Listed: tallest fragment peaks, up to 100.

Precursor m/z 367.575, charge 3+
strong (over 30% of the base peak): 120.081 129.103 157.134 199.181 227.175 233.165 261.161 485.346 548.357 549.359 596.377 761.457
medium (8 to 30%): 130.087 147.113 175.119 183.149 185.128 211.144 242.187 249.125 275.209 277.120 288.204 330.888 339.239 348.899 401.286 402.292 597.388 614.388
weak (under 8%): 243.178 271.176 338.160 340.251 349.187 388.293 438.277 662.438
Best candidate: LLLFEPLKK - near certain, 99%
Calculated mass: 1099.7005 Da; Intensity explained: 69%; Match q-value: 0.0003
Peak labels: 199.181 is a2, 120.081 is imm F, 485.346 is y4, 233.165 is int. LF-CO, 761.457 is y6, 129.103 is y1-H2O, 261.161 is int. LF, 227.175 is b2, 596.377 is y5-H2O, 339.239 is int. PLK, 614.388 is y5, 275.209 is y2, 277.120 is int. FE, 249.125 is int. FE-CO, 211.144 is int. PL, 147.113 is y1, 242.187 is int. LK, 183.149 is int. PL-CO, 130.087 is y1-NH3, 243.178 is y4++, 388.293 is y3

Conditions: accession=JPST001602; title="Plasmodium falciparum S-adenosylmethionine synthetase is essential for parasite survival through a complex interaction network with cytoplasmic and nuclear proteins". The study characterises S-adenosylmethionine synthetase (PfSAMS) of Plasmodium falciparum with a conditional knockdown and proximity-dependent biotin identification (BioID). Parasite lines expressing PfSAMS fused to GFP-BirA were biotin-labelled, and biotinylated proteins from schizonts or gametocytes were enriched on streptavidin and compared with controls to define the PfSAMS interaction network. The digesting enzyme was trypsin. Fragmentation was carried out by HCD.